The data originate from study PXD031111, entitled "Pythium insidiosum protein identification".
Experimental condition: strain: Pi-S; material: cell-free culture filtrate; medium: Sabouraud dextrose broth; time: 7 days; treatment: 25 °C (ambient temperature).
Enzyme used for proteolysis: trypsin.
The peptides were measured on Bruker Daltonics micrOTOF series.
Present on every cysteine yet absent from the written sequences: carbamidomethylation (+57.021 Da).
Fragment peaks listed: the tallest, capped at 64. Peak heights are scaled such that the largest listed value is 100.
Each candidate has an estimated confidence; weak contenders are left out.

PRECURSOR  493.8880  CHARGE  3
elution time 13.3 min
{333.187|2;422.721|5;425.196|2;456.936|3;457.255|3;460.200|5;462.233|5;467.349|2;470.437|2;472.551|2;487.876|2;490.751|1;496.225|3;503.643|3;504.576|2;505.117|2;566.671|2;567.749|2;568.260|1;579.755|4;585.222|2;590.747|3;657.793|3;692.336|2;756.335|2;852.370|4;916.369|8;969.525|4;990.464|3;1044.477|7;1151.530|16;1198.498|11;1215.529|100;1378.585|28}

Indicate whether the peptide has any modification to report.
Yes, it bears oxidation on M7.

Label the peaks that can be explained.
1215.529 [y10], 1378.585 [y11], 1151.530 [y10-CH4SO], 1198.498 [y10-NH3], 916.369 [y7], 1044.477 [y8], 462.233 [y4], 460.200 [y11 3+], 852.370 [y7-CH4SO], 579.755 [y9 2+], 472.551 [prec-CH4SO 3+], 692.336 [y6-CH4SO], 487.876 [prec-H2O 3+], 333.187 [y3], 756.335 [y6]

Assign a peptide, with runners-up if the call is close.
#1 TYGNKCM[Oxidation]FESAR (prob. 99%)